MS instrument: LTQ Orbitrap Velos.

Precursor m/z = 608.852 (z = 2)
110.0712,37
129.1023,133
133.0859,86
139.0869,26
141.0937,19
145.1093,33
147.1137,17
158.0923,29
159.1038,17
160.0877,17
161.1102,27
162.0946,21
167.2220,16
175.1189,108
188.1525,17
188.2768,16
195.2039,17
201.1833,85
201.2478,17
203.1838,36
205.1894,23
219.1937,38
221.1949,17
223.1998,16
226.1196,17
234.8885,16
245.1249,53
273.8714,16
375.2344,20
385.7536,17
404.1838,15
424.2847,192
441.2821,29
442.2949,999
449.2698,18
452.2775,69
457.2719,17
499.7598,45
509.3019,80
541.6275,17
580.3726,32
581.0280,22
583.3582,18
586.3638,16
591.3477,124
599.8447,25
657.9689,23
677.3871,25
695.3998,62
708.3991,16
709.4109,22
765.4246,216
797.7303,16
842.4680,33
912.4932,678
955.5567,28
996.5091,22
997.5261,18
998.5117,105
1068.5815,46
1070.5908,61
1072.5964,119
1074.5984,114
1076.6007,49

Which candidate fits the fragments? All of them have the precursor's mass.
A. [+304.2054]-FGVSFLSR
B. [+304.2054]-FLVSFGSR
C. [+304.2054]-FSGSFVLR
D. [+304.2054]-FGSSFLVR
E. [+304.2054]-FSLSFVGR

Final answer: A, [+304.2054]-FGVSFLSR.

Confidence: confident
Explained peaks:
- y1-NH3, 158.0923
- y1, 175.1189
- y2-NH3, 245.1249
- y3, 375.2344
- a1, 424.2847
- b1, 452.2775
- b2, 509.3019
- a3, 580.3726
- precursor-H2O^2+, 599.8447
- b4-H2O, 677.3871
- b4, 695.3998
- y6, 708.3991
- y7, 765.4246
- b5, 842.4680
- b6, 955.5567